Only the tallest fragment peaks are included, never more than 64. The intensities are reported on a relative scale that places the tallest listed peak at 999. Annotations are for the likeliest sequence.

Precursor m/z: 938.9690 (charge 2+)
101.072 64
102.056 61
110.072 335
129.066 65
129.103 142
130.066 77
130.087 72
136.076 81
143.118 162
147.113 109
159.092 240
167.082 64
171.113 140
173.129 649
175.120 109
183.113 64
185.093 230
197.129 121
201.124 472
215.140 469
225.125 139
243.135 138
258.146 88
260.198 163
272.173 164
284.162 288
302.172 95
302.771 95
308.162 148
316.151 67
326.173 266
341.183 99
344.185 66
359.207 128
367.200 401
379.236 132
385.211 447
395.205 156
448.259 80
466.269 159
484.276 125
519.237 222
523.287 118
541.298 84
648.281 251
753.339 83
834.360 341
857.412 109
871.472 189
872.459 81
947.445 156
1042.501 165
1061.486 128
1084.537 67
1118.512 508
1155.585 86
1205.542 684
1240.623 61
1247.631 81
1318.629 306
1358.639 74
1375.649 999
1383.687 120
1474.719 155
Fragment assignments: 102.056 E immonium; 143.118 int. GL-CO; 159.092 W immonium; 167.082 int. SP-H2O; 171.113 int. GL; 173.129 a2; 175.120 y1; 183.113 b2-H2O; 185.093 int. SP; 197.129 int. LT-H2O; 201.124 b2; 215.140 int. LT; 258.146 int. TVG; 272.173 y2; 284.162 b3-H2O; 302.172 b3; 359.207 y3; 385.211 b4-H2O; 484.276 b5-H2O; 519.237 y4; 541.298 b6-H2O; 648.281 y5; 834.360 y6; 947.445 y7; 1061.486 y8; 1118.512 y9; 1205.542 y10; 1318.629 y11; 1375.649 y12; 1474.719 y13
Match: SLTTVGLSGNLWEC(cam)SPR (99%)
Modified residues: carbamidomethylation on C14
Theoretical neutral mass: 1875.9149 Da
Share of listed intensity explained: 65%
Cleavages seen: 15 of 16
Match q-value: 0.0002
Neutral mass: 1875.923 Da
Stretches of unproven order: S1-L2

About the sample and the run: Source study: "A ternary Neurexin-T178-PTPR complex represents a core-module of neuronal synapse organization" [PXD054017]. Species listed for the study: Mus musculus and Rattus norvegicus. Digestion protease: trypsin. Frag. method: HCD.